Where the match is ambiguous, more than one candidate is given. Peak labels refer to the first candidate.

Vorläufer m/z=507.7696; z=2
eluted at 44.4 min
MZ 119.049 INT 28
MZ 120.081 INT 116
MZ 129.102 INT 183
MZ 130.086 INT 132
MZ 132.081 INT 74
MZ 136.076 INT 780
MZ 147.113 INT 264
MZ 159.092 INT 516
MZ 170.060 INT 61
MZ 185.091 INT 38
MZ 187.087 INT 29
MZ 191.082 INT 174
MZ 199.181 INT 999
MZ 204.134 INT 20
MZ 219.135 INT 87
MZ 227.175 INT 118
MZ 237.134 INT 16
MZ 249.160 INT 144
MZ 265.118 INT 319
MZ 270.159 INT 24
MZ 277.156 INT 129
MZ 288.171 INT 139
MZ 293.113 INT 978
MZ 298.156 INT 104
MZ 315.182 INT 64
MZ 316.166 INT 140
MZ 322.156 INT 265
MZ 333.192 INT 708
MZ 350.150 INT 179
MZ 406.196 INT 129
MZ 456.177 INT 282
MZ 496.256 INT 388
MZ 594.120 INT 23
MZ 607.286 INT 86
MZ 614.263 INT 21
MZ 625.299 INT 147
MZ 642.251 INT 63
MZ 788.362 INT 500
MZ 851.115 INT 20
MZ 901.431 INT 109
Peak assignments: 147.113 -> y_1 +K, 333.192 -> y_2 +W, 496.256 -> y_3 +Y, 625.299 -> y_4 +E, 788.362 -> y_5 +Y, 227.175 -> b_2 +II, 129.102 -> y_1-H2O, 130.086 -> y_1-NH3, 315.182 -> y_2-H2O, 316.166 -> y_2-NH3, 607.286 -> y_4-H2O, 199.181 -> a_2, 249.160 -> internal-IY-CO, 265.118 -> internal-YE-CO, 277.156 -> internal-IY, 293.113 -> internal-YE, 322.156 -> internal-YW-CO, 350.150 -> internal-YW, 406.196 -> internal-IYE, 456.177 -> internal-YEY, 136.076 -> immonium Y, 159.092 -> immonium W
Interpretation: IIYEYWK
How sure: 99%
Modified residues: none | Elemental formula: C52H71N9O12 | Calculated mass: 1013.5222 Da | Explained intensity: 87% | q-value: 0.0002 | Measured neutral mass: 1013.525 Da

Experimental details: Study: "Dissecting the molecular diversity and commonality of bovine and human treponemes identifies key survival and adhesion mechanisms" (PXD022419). Experimental condition: organism: Treponema pedis; material: cell pellet. Digest: trypsin. The mass spectrometer used for acquisition was Q Exactive.